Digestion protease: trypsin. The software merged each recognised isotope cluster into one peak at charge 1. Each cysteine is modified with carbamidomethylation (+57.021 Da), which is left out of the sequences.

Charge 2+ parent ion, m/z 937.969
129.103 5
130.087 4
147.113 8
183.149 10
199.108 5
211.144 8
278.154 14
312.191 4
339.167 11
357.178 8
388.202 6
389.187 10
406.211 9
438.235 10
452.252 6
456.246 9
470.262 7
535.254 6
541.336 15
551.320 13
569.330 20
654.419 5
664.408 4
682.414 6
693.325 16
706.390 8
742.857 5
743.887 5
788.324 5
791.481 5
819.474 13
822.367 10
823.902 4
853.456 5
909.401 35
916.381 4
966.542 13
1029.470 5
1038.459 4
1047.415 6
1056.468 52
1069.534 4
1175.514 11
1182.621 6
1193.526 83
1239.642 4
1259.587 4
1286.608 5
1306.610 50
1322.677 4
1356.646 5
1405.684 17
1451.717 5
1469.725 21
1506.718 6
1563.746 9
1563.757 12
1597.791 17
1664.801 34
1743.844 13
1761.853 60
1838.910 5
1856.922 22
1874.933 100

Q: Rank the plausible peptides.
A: LPTGTVLHFSEGTEQMK
Certainty: secure, 99%
Lower-ranked matches: none

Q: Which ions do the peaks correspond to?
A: y1 (147.11), y2 (278.15), y3 (406.21), y4 (535.25), y6 (693.33), y7 (822.37), y8 (909.40), y9 (1056.47), y10 (1193.53), y11 (1306.61), y12 (1405.68), y13 (1506.72), y14 (1563.75), y15 (1664.80), y16 (1761.85), b2 (211.14), b3 (312.19), b5 (470.26), b6 (569.33), b7 (682.41), b8 (819.47), b9 (966.54), b11 (1182.62), b12 (1239.64), b14 (1469.73), b15 (1597.79), y1-H2O (129.10), y1-NH3 (130.09), y3-H2O (388.20), y3-NH3 (389.19), y9-H2O (1038.46), y10-H2O (1175.51), y15-H2O++ (823.90), y16-H2O (1743.84), b5-H2O (452.25), b6-H2O (551.32), b7-H2O (664.41), b13-H2O (1322.68), b14-H2O (1451.72), a2 (183.15), a6 (541.34), a7 (654.42), a8 (791.48), p (1874.93), int PT (199.11), int PTGT (357.18), int PTGTV (456.25)

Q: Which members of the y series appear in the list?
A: y1, y2, y3, y4, y6, y7, y8, y9, y10, y11, y12, y13, y14, y15 and y16.

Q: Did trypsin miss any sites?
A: No missed cleavages.

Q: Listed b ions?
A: b2, b3, b5, b6, b7, b8, b9, b11, b12, b14 and b15.

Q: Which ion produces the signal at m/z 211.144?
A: Ion: b2. m/z: 211.144. Corresponds to the first 2 residues (LP), charge 1+.